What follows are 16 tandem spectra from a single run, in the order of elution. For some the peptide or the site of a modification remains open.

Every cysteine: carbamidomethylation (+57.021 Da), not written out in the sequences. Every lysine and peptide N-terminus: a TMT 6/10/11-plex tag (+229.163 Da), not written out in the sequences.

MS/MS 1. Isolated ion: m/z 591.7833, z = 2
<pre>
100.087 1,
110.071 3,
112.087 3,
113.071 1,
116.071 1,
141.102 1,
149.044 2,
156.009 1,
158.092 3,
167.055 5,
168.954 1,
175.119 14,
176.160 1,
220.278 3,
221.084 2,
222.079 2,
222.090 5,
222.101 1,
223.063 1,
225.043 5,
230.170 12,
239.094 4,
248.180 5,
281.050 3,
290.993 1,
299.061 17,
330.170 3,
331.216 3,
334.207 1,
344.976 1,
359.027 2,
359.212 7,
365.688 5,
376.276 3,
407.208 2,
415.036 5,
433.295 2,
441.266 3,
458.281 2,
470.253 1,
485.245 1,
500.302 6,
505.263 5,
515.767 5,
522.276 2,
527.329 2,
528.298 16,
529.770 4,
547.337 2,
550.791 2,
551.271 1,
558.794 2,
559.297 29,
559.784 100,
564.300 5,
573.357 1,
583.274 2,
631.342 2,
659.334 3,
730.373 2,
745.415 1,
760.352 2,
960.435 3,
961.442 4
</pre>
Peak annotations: y1+ = 175.119; b1+ = 359.212; b2+ = 522.276; b3+ = 659.334; b4+ = 730.373; b4++ = 365.688; y1-NH3+ = 158.092; y6-CH4SO+ = 760.352; a1+ = 331.216; a3+ = 631.342; precursor-CH4SO++ = 559.784; precursor-NH3++ = 583.274; imm. H = 110.071; imm. R-NH3 = 112.087; cleaved tag = 230.170
Putative peptide: EYHAM(ox)MR [50%] / EYHAMM(ox)R [40%]
Protein match: C4-type zinc ribbon domain-containing protein (DQK91_07110, A0A6P1ZM74); Location: 92-98; Measured neutral mass: 1181.552 Da

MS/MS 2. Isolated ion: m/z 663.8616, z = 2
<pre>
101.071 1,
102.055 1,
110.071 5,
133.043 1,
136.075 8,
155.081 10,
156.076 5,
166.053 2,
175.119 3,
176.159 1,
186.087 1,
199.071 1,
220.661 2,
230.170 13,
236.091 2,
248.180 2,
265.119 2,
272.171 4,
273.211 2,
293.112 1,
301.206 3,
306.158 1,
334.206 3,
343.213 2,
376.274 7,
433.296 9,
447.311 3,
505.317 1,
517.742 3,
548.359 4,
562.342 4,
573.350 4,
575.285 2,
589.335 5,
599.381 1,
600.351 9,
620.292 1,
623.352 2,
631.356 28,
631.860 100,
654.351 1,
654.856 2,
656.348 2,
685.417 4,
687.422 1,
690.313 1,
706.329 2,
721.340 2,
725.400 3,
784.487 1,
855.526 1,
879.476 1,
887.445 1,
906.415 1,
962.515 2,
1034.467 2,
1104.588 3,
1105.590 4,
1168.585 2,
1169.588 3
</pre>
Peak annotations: y1+ = 376.274; y2+ = 505.317; y5+ = 879.476; b1+ = 301.206; y6-CH4SO+ = 962.515; b6-CH4SO+ = 887.445; a1+ = 273.211; precursor-CH4SO++ = 631.860; precursor-H2O++ = 654.856; imm. E = 102.055; imm. C(cam) = 133.043; cleaved tag = 230.170
Putative peptide: AM(ox)CTLEK [90%]
Formula: C50[13C]8H101N11[15N]2O17S2; Measured neutral mass: 1325.709 Da
Probably mixed in: DGSMTGQQVAVHTAK (3+), giving y2+ = 447.311; y3+ = 548.359; b4+ = 620.292; y4+ = 685.417; b5+ = 721.340; y5+ = 784.487; y6+ = 855.526; b7+ = 906.415

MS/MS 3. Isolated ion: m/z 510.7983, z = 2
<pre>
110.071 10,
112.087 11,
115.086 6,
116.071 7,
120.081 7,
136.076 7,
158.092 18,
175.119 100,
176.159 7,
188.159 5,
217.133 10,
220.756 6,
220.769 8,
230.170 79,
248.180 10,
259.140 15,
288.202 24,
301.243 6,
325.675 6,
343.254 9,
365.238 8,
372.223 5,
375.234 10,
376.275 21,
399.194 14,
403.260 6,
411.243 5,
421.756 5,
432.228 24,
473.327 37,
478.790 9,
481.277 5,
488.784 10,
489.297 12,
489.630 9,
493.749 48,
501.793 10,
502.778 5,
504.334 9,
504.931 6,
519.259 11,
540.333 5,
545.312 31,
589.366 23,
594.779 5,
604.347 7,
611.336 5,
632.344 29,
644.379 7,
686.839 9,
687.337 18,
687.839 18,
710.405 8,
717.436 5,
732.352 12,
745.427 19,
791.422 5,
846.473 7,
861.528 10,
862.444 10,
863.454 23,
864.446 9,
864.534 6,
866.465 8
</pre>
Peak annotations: y1+ = 175.119; y5+ = 589.366; b2+ = 432.228; b3+ = 519.259; b4+ = 632.344; b5+ = 745.427; b6+ = 846.473; y1-NH3+ = 158.092; y2-NH3+ = 259.140; y3-NH3+ = 372.223; a4+ = 604.347; a5+ = 717.436; precursor-H2O++ = 501.793; imm. R-NH3 = 112.087; cleaved tag = 230.170
Putative peptide: SDSILTR [98%]
Formula: C40[13C]4H78N11[15N]O15; Measured neutral mass: 1019.582 Da

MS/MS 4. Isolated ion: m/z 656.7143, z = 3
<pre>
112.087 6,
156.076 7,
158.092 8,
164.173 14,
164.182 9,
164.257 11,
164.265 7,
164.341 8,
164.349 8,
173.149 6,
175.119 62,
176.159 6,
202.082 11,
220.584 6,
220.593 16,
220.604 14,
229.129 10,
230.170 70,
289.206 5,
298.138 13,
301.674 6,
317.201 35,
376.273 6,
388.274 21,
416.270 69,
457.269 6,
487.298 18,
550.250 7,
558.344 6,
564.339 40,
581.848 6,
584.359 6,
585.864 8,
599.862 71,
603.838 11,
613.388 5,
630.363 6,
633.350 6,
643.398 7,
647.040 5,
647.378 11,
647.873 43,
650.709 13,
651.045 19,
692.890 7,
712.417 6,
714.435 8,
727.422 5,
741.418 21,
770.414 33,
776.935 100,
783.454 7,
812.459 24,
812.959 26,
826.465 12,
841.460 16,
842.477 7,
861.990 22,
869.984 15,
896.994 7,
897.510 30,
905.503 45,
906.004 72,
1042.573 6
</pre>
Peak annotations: y1+ = 175.119; y5+ = 487.298; y8+ = 770.414; y9++ = 564.339; y12++ = 692.890; y15++ = 826.465; b1+ = 317.201; b2+ = 416.270; b4+ = 584.359; b6+ = 712.417; b7+ = 841.460; b8++ = 599.862; b11++ = 741.418; b12++ = 776.935; b13++ = 812.459; b14++ = 861.990; b15++ = 897.510; y1-NH3+ = 158.092; y2-NH3+ = 229.129; a1+ = 289.206; a2+ = 388.274; precursor-H2O+++ = 650.709; int(PAAGEK) = 783.454; imm. R-NH3 = 112.087; cleaved tag = 230.170; precursor-H2O+++ isotope = 651.045; b13++ isotope = 812.959
Putative peptide: SVPAAGEKPGEAAVAR [99%]
Formula: C80[13C]8H148N22[15N]2O26; Protein match: Glycosyltransferase RgtA/B/C/D-like domain-containing protein (E8L03_15705, A0ABX6NJH2); Location: 217-232; Measured neutral mass: 1967.121 Da

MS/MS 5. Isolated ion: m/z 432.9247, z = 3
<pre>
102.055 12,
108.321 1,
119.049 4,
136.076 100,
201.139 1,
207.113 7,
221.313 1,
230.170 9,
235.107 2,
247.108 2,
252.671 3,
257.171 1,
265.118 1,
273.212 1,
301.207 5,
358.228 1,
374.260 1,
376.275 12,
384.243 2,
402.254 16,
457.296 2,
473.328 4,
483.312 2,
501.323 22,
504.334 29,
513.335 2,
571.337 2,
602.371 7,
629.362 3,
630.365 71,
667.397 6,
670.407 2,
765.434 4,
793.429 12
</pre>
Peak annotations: y1+ = 376.275; y3+ = 504.334; y3++ = 252.671; y4+ = 667.397; b1+ = 301.207; b2+ = 402.254; b3+ = 501.323; b4+ = 630.365; b5+ = 793.429; b2-H2O+ = 384.243; b3-H2O+ = 483.312; a1+ = 273.212; a2+ = 374.260; a3+ = 473.328; a4+ = 602.371; a5+ = 765.434; int(YA-CO) = 207.113; int(YA) = 235.107; imm. E = 102.055; imm. Y = 136.076; cleaved tag = 230.170
Putative peptide: ATVEYAGK [99%]
Formula: C53[13C]8H99N11[15N]2O17; Protein match: Sulfite reductase (tusE, A0A6P1ZFL0); Location: 2-9; Measured neutral mass: 1295.752 Da

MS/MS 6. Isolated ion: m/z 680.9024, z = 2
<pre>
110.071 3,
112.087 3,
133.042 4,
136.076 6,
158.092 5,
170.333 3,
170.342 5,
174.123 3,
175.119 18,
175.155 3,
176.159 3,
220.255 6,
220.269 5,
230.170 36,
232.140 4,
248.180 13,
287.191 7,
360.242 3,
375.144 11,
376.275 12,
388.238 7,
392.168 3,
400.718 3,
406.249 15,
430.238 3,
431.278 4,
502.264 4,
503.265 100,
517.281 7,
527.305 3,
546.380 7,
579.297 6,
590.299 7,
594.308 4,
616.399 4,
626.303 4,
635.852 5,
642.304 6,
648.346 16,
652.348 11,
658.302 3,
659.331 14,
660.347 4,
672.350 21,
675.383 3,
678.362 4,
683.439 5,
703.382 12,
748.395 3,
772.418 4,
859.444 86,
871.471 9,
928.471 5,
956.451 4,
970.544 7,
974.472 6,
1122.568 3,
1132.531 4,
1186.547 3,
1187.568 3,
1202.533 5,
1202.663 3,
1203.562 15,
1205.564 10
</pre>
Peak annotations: y1+ = 376.275; y3+ = 546.380; y4+ = 683.439; b1+ = 287.191; b3+ = 579.297; b4+ = 678.362; imm. H = 110.071; imm. Y = 136.076; cleaved tag = 230.170
Putative peptide: GYEVHGIK [70%] / GYEVHGLK [20%]
Measured neutral mass: 1359.790 Da

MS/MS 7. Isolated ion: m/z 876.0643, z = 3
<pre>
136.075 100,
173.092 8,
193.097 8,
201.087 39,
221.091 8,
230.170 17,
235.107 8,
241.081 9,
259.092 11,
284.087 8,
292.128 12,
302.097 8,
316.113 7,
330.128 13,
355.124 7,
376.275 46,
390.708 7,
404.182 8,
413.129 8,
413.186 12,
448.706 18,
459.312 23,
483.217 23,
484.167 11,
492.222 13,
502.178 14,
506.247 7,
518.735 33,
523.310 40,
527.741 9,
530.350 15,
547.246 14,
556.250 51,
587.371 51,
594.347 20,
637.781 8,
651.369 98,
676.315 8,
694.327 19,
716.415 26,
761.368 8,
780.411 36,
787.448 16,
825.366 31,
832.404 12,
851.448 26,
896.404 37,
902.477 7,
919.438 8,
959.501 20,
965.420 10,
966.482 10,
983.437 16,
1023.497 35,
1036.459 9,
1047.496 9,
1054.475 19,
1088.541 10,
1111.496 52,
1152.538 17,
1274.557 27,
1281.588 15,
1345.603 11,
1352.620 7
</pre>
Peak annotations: y1+ = 376.275; y2+ = 523.310; y3+ = 594.347; y4+ = 651.369; y5+ = 780.411; y5++ = 390.708; y6+ = 851.448; y7+ = 966.482; y8+ = 1023.497; y9+ = 1152.538; y10+ = 1281.588; y11+ = 1352.620; b2+ = 506.247; b4+ = 694.327; b5+ = 825.366; b6+ = 896.404; b7+ = 983.437; b8+ = 1054.475; b9+ = 1111.496; b10+ = 1274.557; b11+ = 1345.603; y2-CH4SO+ = 459.312; y3-CH4SO+ = 530.350; y4-CH4SO+ = 587.371; y5-CH4SO+ = 716.415; y6-CH4SO+ = 787.448; y7-CH4SO+ = 902.477; y8-CH4SO+ = 959.501; y9-CH4SO+ = 1088.541; b4-H2O+ = 676.315; b5-CH4SO+ = 761.368; b6-CH4SO+ = 832.404; b7-CH4SO+ = 919.438; b7-H2O+ = 965.420; b8-H2O+ = 1036.459; b9-CH4SO+ = 1047.496; int(AE-CO) = 173.092; int(GY-CO) = 193.097; int(AE) = 201.087; int(GY) = 221.091; int(YA) = 235.107; int(EE-H2O) = 241.081; int(EE) = 259.092; int(EGD-H2O) = 284.087; int(AGY) = 292.128; int(EGD) = 302.097; int(EEG) = 316.113; int(AEE) = 330.128; imm. Y = 136.075; cleaved tag = 230.170
Putative peptide: M(ox)ESTMASAGYAEEGDAEGAM(ox)K [99%]
Formula: C101[13C]8H174N24[15N]2O42S3; Measured neutral mass: 2625.171 Da

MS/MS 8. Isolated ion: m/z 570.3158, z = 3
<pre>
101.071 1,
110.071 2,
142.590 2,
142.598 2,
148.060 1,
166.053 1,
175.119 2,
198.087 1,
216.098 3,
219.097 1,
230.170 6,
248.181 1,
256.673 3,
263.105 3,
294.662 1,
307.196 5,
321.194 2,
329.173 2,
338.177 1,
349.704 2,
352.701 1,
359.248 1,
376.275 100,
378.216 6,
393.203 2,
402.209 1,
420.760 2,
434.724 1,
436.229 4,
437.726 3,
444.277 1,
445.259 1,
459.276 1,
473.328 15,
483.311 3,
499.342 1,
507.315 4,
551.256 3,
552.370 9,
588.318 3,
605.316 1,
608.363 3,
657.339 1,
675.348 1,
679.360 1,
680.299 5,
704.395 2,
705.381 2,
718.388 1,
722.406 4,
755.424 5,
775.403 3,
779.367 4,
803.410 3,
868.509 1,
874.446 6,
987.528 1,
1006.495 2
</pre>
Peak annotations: y1+ = 376.275; y2+ = 507.315; y3+ = 608.363; y4+ = 722.406; b2+ = 459.276; b3+ = 588.318; b4+ = 675.348; b5+ = 803.410; b6+ = 874.446; b7+ = 987.528; y1-NH3+ = 359.248; y4-H2O+ = 704.395; y4-NH3+ = 705.381; y4-H2O++ = 352.701; b4-H2O+ = 657.339; int(SQ-H2O) = 198.087; int(SQ) = 216.098; imm. Q = 101.071; cleaved tag = 230.170
Putative peptide: TQESQALNTMK [99%]
Formula: C66[13C]8H127N17[15N]2O24S; Protein match: MBL fold metallo-hydrolase (DQK91_08175, A0A6P1ZHB3); Location: 332-342; Measured neutral mass: 1707.926 Da

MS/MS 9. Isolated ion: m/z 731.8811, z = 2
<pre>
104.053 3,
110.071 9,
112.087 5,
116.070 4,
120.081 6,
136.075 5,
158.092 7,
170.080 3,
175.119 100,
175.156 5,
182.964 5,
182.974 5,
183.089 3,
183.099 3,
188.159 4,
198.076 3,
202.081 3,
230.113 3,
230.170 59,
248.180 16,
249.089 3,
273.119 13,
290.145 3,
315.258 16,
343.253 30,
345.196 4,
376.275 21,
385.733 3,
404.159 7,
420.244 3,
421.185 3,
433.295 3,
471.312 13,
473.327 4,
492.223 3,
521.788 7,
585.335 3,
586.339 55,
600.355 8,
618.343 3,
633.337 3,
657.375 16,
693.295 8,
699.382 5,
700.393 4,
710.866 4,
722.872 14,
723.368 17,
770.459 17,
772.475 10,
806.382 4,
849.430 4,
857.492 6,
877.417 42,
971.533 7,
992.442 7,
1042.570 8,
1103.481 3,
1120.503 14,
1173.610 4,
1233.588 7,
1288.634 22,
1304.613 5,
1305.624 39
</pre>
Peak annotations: y1+ = 175.119; y2+ = 290.145; y3+ = 421.185; y4+ = 492.223; y6+ = 693.295; y7+ = 806.382; y8+ = 877.417; y9+ = 992.442; y10+ = 1120.503; b1+ = 343.253; b2+ = 471.312; b3+ = 586.339; b4+ = 657.375; b5+ = 770.459; b6+ = 857.492; b7+ = 971.533; b8+ = 1042.570; b9+ = 1173.610; b10+ = 1288.634; y1-NH3+ = 158.092; y2-NH3+ = 273.119; y3-NH3+ = 404.159; y10-NH3+ = 1103.481; a1+ = 315.258; precursor-H2O++ = 722.872; precursor-NH3++ = 723.368; int(SN) = 202.081; imm. M = 104.053; imm. R-NH3 = 112.087; cleaved tag = 230.170
Putative peptide: LQDAISNAMDR [99%]
Formula: C57[13C]4H104N17[15N]O21S; Measured neutral mass: 1461.748 Da

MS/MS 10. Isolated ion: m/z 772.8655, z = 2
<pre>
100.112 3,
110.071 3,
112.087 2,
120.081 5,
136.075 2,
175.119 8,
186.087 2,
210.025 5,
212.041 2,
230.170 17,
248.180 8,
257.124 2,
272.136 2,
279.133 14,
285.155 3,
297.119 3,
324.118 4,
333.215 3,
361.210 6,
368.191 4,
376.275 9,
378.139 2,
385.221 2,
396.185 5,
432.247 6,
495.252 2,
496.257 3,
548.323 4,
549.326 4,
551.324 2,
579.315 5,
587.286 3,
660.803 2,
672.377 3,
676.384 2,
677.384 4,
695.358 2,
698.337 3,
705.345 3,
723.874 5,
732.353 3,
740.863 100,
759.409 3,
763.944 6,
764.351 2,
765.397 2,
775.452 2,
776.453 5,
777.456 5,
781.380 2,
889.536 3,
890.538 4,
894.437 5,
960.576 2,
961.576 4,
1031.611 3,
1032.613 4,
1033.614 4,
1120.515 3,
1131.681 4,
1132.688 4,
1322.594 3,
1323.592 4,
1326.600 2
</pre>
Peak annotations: y1+ = 175.119; b1+ = 361.210; b2+ = 432.247; b3+ = 579.315; b4+ = 765.397; b5+ = 894.437; y2-NH3+ = 272.136; y5-CH4SO+ = 587.286; y9-CH4SO+ = 1120.515; a1+ = 333.215; a3+ = 551.324; precursor-CH4SO++ = 740.863; precursor-NH3++ = 764.351; imm. R-NH3 = 112.087; imm. F = 120.081; cleaved tag = 230.170
Putative peptide: MAFWESQM(ox)NR [90%]
Formula: C64[13C]4H102N17[15N]O19S2; Protein match: 4Fe-4S dicluster domain-containing protein (DQK91_21730, A0A6P1ZAH7); Location: 196-205; Measured neutral mass: 1543.716 Da

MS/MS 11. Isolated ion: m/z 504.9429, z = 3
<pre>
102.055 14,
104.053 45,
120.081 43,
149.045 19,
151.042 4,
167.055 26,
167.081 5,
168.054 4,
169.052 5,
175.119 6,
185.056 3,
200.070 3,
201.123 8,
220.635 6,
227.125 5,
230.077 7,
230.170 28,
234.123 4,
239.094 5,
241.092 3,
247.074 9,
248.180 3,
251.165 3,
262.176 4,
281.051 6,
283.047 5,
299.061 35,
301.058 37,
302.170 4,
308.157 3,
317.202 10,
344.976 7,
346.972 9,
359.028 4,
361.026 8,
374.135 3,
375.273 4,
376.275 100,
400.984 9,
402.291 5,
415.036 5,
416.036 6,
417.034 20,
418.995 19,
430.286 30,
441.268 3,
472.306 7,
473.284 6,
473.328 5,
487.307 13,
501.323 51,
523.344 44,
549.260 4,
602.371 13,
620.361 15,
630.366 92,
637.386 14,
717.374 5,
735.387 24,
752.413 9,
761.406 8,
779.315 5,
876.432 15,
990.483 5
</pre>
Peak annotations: y1+ = 376.275; y2+ = 523.344; y2++ = 262.176; y3+ = 637.386; y4+ = 752.413; b1+ = 317.202; b2+ = 430.286; b3+ = 501.323; b4+ = 630.366; b5+ = 761.406; b6+ = 876.432; b7+ = 990.483; y3-NH3+ = 620.361; y4-NH3+ = 735.387; a2+ = 402.291; a3+ = 473.328; a4+ = 602.371; int(DN) = 230.077; int(MD) = 247.074; imm. E = 102.055; imm. M = 104.053; imm. F = 120.081; cleaved tag = 230.170
Putative peptide: SLAEMDNFK [99%]
Formula: C61[13C]8H111N13[15N]2O20S; Protein match: Protein GrpE (grpE, A0A6P1ZE22); Location: 64-72; Measured neutral mass: 1511.807 Da

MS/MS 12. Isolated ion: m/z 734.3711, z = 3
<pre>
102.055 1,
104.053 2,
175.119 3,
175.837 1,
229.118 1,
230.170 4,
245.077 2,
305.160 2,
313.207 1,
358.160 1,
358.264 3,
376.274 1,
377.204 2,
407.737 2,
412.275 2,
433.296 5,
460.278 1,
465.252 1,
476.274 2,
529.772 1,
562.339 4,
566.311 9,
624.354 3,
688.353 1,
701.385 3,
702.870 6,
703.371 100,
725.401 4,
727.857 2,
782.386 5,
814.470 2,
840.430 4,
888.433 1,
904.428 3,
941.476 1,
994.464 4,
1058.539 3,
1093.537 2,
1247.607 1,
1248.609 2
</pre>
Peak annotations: y1+ = 376.274; y2+ = 433.296; y3+ = 562.339; y4+ = 725.401; y6+ = 941.476; b5+ = 701.385; b6+ = 814.470; b8+ = 1058.539; y1-H2O+ = 358.264; imm. E = 102.055; imm. M = 104.053; cleaved tag = 230.170
Putative peptide: AM(ox)GPVIDEMASEYEGK [90%]
Formula: C89[13C]8H155N19[15N]2O32S2; Protein match: Thioredoxin (trxA, A0A6P1ZII2); Location: 35-50; Measured neutral mass: 2200.091 Da

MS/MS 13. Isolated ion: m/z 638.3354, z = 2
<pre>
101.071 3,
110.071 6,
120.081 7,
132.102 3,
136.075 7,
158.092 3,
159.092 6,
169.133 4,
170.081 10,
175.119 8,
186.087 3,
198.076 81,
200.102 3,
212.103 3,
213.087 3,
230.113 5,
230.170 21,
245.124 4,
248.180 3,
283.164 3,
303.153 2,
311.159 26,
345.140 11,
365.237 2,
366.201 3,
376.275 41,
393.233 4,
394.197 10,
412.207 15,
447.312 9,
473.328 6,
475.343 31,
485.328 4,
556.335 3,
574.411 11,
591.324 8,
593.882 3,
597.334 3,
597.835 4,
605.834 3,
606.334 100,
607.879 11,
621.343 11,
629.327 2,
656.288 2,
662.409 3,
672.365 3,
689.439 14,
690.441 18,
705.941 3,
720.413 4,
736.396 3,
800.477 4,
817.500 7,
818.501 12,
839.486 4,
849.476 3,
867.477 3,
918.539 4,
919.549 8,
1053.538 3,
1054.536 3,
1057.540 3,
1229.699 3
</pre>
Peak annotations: y1+ = 175.119; b1+ = 393.233; b3+ = 621.343; b4+ = 720.413; b5+ = 867.477; y1-NH3+ = 158.092; y2-NH3+ = 245.124; y5-CH4SO+ = 591.324; b5-H2O+ = 849.476; a1+ = 365.237; a5+ = 839.486; precursor-CH4SO++ = 606.334; precursor-H2O++ = 629.327; imm. F = 120.081; imm. Y = 136.075; cleaved tag = 230.170
Putative peptide: YLDVFM(ox)SR [90%]
Formula: C55[13C]4H91N12[15N]O16S; Protein match: CTP synthase (pyrG, A0A6P1ZC07); Location: 79-86; Measured neutral mass: 1274.656 Da

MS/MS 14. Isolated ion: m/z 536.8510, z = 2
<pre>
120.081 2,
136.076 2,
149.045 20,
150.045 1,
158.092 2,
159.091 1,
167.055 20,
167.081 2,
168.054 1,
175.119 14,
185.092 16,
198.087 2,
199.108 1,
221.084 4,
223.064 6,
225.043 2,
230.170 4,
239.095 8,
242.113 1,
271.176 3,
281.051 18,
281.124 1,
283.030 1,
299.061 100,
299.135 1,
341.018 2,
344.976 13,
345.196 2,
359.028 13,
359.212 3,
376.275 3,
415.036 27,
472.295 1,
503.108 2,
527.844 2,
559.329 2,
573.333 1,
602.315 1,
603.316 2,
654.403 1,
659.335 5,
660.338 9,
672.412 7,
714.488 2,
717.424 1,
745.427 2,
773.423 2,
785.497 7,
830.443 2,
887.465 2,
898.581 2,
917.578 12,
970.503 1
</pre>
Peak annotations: y1+ = 175.119; y6+ = 714.488; b1+ = 359.212; b2+ = 472.295; b4+ = 672.412; b5+ = 785.497; b6+ = 898.581; y1-NH3+ = 158.092; y2-NH3+ = 271.176; b4-H2O+ = 654.403; precursor-H2O++ = 527.844; cleaved tag = 230.170
Putative peptide: ELTVLLR [90%]
Formula: C46[13C]4H90N11[15N]O13; Measured neutral mass: 1071.687 Da

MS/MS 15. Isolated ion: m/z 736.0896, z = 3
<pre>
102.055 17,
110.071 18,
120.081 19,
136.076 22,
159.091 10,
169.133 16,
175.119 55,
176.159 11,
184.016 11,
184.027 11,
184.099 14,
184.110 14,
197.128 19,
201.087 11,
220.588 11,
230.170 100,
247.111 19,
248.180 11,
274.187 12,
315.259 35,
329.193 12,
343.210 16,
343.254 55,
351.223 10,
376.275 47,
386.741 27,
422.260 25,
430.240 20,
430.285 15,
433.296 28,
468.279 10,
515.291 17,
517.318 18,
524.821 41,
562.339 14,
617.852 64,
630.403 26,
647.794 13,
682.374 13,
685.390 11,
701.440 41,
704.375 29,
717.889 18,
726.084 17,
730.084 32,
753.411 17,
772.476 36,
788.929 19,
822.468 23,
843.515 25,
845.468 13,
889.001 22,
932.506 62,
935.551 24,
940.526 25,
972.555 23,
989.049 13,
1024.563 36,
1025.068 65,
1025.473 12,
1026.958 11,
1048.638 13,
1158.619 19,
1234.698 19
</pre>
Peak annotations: y1+ = 175.119; y6+ = 701.440; y6++ = 351.223; y7+ = 772.476; y7++ = 386.741; y8+ = 843.515; y8++ = 422.260; y18++ = 932.506; b1+ = 343.254; y9-H2O+ = 940.526; a1+ = 315.259; precursor-H2O+++ = 730.084; imm. E = 102.055; cleaved tag = 230.170
Putative peptide: LEQGLNPVAPDAAIGRLSR [90%]
Formula: C93[13C]4H165N28[15N]O29; Protein match: TraR/DksA family transcriptional regulator (DQK91_11790, A0A6P1ZF72); Location: 29-47; Measured neutral mass: 2205.247 Da

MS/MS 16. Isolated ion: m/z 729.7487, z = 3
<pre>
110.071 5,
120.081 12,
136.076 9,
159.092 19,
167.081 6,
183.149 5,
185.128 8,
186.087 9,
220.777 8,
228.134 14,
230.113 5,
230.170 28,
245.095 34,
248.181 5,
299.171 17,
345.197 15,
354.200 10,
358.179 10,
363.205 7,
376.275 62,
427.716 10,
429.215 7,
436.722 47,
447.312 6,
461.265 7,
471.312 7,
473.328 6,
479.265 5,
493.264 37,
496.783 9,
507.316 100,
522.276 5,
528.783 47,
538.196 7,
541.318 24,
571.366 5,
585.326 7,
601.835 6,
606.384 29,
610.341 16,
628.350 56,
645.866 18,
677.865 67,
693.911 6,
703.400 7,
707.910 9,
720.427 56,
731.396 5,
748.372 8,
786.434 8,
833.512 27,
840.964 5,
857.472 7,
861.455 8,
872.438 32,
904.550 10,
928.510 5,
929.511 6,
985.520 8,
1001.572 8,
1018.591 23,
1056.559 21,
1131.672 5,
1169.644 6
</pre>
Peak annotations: y1+ = 376.275; y2+ = 507.316; y3+ = 606.384; y4+ = 720.427; y5+ = 833.512; y6+ = 904.550; y7+ = 1018.591; y8+ = 1131.672; b1+ = 345.197; b3+ = 541.318; b4+ = 628.350; b6+ = 872.438; b7+ = 985.520; b8+ = 1056.559; b9+ = 1169.644; y4-NH3+ = 703.400; y7-NH3+ = 1001.572; b4-H2O+ = 610.341; int(LA) = 185.128; int(NA) = 186.087; int(IN) = 228.134; int(PM(ox)) = 245.095; int(AIN) = 299.171; int(PM(ox)L) = 358.179; int(PM(ox)LA) = 429.215; cleaved tag = 230.170
Putative peptide: DPVSPM(ox)LAINALNVMK [99%]
Formula: C91[13C]8H169N21[15N]2O27S2; Protein match: Glutamate synthase (DQK91_01375, A0A6P1ZLE9); Location: 11-26; Measured neutral mass: 2186.224 Da

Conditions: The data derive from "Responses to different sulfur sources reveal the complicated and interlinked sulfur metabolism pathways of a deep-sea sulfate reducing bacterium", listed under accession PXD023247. The sample originates from Oceanidesulfovibrio marinus. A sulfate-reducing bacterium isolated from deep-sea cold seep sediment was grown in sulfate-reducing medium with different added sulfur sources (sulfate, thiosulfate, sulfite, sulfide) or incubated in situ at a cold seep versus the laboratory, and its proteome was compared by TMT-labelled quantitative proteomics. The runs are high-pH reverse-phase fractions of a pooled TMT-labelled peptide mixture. Sample conditions: run type: fraction series; strain: CS1; material: cells. The proteins were cleaved with trypsin. MS2 spectra: HCD, acquired on Q Exactive Plus.